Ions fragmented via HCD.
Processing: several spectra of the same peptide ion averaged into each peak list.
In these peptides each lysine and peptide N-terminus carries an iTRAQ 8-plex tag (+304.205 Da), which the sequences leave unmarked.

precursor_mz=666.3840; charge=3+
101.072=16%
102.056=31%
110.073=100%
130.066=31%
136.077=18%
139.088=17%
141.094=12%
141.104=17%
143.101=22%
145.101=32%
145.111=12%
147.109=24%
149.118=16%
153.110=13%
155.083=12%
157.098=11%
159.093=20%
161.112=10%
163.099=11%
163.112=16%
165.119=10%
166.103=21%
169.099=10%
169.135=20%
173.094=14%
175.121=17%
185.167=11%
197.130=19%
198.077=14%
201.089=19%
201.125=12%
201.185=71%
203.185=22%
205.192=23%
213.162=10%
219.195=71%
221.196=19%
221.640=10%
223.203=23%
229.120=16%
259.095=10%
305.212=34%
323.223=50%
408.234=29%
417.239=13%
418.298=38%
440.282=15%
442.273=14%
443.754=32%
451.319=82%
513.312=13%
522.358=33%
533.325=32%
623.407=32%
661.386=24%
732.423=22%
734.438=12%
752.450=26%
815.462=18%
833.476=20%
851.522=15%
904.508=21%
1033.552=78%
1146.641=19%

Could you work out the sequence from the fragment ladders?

Neutral mass 1996.130 Da (precursor m/z 666.3840, 3+).

y series from the C-terminal end, starting value H2O + H+ (19.018):
y1 451.319: +432.301 = K(+304.21)
y2 522.358: +71.039 = A
y3 623.407: +101.049 = T
y4 752.450: +129.043 = E
y5 851.522: +99.072 = V
What is left from the last y ion to MH+: 1145.62 = residues left unassigned

b series | from N-terminus | start H+ (1.007):
b1 418.298: +417.291 = L/I with the terminal +304.21
b2 533.325: +115.027 = D
b3 661.386: +128.061 = Q
b4 732.423: +71.037 = A
b5 833.476: +101.053 = T
b6 904.508: +71.032 = A
b7 1033.552: +129.044 = E
b8 1146.641: +113.089 = L/I

The assignment is IDQATAEIVETAK, and calculation gives its mass as 1996.130 Da. The ladders do not distinguish L from I.

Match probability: 99%
Annotated peaks: {"immonium Q": 101.072, "immonium E": 102.056, "intact tag": 305.212, "b1": 418.298, "y1": 451.319, "y2": 522.358, "b2": 533.325, "y3": 623.407, "b3": 661.386, "b4": 732.423, "y4-H2O": 734.438, "y4": 752.450, "b5-H2O": 815.462, "b5": 833.476, "y5": 851.522, "b6": 904.508, "b7": 1033.552, "b8": 1146.641}